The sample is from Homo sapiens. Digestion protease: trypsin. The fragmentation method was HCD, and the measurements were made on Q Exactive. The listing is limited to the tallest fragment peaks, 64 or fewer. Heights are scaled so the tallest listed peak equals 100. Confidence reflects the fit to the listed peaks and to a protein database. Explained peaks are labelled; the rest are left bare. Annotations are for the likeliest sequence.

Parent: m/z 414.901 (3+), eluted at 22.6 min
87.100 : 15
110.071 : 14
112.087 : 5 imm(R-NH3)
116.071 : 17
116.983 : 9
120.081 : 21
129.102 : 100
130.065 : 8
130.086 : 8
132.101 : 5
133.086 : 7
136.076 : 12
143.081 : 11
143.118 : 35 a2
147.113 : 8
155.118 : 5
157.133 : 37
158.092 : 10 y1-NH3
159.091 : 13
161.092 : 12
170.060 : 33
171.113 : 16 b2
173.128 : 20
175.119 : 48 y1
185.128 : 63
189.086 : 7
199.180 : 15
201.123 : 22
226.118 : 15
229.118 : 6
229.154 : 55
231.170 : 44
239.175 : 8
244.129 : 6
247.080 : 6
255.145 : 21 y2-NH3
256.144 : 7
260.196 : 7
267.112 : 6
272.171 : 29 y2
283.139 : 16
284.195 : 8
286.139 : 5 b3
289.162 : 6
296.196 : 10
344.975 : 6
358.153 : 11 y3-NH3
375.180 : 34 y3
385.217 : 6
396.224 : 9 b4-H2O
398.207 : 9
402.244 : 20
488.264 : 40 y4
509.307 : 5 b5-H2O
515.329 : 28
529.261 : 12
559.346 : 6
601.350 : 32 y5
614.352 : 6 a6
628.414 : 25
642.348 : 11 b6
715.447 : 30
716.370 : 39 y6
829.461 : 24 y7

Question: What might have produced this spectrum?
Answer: IGDKLDIICPR
ID confidence: 99%